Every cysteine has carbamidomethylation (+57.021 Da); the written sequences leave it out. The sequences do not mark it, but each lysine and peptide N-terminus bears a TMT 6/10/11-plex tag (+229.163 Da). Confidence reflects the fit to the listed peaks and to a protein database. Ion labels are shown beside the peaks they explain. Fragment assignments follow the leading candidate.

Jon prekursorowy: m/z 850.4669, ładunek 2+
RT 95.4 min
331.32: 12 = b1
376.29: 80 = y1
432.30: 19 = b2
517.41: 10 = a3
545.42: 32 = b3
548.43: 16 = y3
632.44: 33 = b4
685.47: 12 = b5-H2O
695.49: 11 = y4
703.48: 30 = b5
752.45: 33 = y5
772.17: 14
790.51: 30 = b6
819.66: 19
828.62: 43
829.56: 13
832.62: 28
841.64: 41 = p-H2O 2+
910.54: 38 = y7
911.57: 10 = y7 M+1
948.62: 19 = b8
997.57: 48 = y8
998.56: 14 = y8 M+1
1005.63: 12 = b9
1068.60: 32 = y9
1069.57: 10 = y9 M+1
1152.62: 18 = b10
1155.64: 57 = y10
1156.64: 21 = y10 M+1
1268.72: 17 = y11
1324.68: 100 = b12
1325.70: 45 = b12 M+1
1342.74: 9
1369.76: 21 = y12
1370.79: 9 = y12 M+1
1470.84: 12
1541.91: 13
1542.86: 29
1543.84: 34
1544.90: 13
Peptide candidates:
1. TTLSASGTGFGDK [0.99]
Chemical formula: C68[13C]8H124N16[15N]2O25
Explained intensity: 78%
Backbone bonds with an ion: 10 of 12
Precursor neutral mass: 1698.919 Da
Order taken from the database: G7-T8, G11-D12

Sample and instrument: The biological material was derived from Homo sapiens. The proteins underwent trypsin digestion. Instrument: Orbitrap Fusion; fragmentation: CID. Fragment masses are of low resolution, good to about 0.5 m/z.